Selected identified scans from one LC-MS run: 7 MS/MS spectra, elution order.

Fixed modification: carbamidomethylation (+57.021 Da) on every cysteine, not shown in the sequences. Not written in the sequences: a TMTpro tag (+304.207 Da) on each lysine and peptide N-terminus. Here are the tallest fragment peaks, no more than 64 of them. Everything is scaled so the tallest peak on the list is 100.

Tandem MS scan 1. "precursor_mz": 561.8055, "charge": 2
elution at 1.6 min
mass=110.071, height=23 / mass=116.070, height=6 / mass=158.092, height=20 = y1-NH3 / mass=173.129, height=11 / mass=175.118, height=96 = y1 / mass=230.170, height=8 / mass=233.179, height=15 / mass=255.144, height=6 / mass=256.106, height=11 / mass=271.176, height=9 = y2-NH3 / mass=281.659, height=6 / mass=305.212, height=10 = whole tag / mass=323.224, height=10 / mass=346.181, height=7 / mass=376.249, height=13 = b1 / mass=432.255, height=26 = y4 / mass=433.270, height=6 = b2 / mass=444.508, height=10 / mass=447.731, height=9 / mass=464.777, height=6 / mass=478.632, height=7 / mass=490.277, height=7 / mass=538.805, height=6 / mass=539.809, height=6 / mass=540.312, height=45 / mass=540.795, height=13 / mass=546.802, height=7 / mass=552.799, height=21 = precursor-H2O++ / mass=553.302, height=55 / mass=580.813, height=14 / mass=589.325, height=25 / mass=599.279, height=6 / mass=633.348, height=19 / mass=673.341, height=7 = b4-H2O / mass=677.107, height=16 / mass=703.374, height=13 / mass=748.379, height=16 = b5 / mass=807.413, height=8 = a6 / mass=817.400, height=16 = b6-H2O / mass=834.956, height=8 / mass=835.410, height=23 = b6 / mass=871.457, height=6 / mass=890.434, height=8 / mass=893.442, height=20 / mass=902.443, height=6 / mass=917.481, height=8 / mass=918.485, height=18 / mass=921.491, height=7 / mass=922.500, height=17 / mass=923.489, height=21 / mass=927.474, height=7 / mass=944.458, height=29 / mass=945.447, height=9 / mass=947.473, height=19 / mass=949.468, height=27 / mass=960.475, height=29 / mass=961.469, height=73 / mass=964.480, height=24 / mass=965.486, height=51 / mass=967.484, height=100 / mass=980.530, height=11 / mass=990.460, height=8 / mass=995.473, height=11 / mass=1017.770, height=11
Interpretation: AGEEGSIR
Reliability: 0.99
PTMs: only the fixed ones | Cleavages seen: 6 of 7 | From protein: Cell adhesion molecule 1 (CADM1, Q9BY67)

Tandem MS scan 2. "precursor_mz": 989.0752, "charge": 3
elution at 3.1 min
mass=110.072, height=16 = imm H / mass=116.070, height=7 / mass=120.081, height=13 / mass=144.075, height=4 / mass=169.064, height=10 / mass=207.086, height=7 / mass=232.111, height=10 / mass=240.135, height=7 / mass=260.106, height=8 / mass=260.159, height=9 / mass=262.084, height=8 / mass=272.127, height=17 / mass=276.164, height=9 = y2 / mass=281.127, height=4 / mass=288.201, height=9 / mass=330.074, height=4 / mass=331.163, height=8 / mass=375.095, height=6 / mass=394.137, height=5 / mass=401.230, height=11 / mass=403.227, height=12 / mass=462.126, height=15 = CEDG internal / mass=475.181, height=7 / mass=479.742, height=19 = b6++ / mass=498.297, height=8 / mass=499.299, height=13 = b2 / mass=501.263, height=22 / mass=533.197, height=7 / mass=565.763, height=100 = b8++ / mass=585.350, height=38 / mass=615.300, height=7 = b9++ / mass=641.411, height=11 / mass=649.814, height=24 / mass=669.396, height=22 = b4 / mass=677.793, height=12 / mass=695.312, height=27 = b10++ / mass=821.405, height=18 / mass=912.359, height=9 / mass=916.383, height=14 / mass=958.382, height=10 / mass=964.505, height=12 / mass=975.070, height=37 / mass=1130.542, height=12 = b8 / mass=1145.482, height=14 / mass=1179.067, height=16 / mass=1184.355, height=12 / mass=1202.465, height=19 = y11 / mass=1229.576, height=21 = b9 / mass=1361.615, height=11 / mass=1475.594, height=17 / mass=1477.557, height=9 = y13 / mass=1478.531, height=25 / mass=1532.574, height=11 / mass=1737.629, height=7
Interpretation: GHGLCEDGVCVCDAGYSGEDCSTR
Reliability: 0.90
PTMs: only the fixed ones | Cleavages seen: 9 of 23 | From protein: Tenascin-X (TNXB, P22105)

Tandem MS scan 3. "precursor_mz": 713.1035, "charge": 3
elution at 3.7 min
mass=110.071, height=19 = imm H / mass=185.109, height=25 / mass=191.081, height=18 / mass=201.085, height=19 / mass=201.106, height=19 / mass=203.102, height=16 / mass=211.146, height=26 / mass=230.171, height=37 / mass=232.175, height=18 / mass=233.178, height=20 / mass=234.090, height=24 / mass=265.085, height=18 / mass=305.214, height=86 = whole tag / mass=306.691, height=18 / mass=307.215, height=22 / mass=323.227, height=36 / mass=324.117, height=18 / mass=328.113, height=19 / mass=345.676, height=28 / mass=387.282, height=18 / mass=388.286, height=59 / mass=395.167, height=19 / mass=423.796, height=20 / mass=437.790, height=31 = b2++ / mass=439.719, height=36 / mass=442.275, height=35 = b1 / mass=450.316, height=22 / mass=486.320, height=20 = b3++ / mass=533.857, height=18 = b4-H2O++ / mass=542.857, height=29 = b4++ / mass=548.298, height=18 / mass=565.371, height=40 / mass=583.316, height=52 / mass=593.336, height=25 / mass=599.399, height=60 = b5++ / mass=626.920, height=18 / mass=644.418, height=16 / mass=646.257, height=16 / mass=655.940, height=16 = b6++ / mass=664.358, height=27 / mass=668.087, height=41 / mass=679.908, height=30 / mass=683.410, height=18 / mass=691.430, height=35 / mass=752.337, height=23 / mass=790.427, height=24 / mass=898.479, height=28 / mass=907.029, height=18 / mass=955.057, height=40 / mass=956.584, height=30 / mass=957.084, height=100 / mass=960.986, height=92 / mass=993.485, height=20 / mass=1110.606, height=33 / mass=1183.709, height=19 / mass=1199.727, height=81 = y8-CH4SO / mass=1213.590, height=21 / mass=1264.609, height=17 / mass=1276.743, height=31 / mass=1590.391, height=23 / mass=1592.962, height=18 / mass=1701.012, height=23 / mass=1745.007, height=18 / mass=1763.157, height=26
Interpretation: HKPLLIDM[Oxidation]NK
Reliability: 0.90
PTMs: oxidation on M8 | Cleavages seen: 6 of 9 | From protein: Plectin (PLEC, Q15149)

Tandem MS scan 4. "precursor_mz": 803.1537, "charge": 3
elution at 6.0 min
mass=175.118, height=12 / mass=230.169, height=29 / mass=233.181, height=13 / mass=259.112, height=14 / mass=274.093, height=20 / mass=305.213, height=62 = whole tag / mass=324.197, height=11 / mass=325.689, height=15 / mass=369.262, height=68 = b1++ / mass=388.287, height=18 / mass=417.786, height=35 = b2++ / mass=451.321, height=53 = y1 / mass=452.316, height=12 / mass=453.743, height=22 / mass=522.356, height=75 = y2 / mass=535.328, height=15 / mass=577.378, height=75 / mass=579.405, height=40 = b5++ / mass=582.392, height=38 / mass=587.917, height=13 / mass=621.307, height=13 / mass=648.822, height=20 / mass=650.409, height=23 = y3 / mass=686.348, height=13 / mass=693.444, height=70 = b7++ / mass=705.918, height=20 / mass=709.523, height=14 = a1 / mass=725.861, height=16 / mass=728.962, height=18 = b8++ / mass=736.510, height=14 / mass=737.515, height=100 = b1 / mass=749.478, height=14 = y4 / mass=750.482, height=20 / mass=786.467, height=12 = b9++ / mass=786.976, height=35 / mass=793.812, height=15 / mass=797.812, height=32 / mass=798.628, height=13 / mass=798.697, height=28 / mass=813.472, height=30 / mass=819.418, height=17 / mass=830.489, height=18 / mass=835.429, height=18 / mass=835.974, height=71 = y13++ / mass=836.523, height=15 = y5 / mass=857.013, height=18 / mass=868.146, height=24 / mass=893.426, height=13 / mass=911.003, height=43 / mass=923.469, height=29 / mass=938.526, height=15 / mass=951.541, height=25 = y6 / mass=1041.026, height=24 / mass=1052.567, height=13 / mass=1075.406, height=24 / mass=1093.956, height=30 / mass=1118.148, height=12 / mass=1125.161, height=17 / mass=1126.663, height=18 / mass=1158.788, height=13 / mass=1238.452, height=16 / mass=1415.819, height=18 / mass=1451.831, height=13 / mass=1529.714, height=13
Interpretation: KPPLLNNADSVQAK
Reliability: 0.99
PTMs: only the fixed ones | Cleavages seen: 10 of 13 | From protein: Poly [ADP-ribose] polymerase 1 (PARP1, P09874)

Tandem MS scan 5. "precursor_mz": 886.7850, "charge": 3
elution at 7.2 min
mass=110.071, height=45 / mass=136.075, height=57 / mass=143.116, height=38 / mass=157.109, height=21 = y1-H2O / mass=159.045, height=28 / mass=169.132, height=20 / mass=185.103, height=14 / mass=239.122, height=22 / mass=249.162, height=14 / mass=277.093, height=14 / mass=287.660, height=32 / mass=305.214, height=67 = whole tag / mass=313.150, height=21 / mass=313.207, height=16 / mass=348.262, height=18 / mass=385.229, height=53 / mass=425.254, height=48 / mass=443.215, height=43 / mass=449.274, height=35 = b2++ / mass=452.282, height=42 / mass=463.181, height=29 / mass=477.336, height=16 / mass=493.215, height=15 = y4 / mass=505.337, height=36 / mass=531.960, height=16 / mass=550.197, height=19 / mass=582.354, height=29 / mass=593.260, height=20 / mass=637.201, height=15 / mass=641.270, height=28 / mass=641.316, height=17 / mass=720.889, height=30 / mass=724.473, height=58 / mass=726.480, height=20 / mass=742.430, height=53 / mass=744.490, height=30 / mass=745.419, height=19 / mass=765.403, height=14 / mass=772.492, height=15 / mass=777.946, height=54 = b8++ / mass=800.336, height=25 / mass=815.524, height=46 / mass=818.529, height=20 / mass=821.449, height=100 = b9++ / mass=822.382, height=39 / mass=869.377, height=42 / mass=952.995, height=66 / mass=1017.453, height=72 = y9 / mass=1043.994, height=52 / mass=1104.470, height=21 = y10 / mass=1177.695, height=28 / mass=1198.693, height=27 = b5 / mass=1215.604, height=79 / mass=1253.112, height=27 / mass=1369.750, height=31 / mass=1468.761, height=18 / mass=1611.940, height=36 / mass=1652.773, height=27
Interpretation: CKPGFWGLSPSNPEGCTR
Reliability: 0.90
PTMs: only the fixed ones | Cleavages seen: 5 of 17 | From protein: Laminin subunit alpha-5 (LAMA5, O15230)

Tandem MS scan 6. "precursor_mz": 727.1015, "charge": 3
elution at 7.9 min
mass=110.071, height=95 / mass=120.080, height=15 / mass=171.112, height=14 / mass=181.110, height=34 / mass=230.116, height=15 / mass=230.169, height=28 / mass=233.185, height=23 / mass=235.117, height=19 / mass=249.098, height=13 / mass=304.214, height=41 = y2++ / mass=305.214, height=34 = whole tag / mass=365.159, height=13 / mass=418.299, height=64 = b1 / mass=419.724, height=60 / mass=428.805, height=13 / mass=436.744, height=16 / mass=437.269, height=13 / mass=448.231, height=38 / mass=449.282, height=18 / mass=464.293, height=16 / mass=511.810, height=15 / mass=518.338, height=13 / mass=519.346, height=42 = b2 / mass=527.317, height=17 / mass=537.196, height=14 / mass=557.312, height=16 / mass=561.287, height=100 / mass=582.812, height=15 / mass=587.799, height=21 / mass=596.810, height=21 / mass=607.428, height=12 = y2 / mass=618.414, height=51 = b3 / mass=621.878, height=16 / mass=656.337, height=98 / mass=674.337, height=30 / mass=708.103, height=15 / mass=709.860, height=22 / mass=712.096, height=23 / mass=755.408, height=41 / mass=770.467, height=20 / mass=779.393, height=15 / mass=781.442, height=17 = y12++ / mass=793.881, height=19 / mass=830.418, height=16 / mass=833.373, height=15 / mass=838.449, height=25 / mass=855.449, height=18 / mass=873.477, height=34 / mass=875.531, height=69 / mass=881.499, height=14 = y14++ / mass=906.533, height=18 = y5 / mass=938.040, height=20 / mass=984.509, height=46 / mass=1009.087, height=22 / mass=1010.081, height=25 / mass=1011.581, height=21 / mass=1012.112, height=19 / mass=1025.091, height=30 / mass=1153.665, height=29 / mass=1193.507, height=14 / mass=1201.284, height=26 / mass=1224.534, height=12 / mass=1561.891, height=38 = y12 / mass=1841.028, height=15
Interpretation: LTVPTGLSVTSPDKR
Reliability: 0.90
PTMs: only the fixed ones | Cleavages seen: 5 of 14 | From protein: Anion exchange protein 3 (SLC4A3, P48751)

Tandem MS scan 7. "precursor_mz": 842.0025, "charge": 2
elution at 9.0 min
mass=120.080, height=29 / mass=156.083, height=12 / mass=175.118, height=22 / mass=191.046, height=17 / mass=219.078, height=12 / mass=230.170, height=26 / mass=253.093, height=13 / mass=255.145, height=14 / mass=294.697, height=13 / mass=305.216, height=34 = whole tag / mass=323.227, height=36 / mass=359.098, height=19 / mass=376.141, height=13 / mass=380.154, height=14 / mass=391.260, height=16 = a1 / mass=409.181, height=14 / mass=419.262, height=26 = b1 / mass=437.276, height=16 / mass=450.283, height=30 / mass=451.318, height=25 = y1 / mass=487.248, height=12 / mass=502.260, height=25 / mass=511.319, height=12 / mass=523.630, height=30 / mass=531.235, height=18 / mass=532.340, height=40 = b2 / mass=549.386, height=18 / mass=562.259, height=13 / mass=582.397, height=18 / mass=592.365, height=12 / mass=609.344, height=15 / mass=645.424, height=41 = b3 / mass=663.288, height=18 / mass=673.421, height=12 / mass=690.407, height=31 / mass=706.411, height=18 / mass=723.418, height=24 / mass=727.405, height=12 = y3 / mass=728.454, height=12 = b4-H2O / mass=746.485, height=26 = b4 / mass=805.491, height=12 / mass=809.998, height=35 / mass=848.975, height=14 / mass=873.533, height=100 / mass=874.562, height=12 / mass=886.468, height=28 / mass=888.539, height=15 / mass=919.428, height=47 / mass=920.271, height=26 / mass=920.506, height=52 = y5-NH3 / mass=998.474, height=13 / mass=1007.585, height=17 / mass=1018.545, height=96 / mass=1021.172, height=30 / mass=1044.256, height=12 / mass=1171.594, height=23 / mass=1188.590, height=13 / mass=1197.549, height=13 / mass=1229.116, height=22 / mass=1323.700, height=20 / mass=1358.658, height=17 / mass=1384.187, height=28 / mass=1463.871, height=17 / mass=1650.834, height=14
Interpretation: NLLTPLM[Oxidation]EK
Reliability: 0.99
PTMs: oxidation on M7 | Cleavages seen: 6 of 8 | From protein: Exportin-T (XPOT, O43592)

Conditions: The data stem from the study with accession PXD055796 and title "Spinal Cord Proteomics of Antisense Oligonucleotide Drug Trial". The sample originates from Homo sapiens. Experimental condition: run type: fraction series; material: spinal cord tissue; extract: high-pH reversed-phase peptide fraction; fraction: 28. Protease used: trypsin. Recorded with HCD fragmentation (instrument: Orbitrap Astral).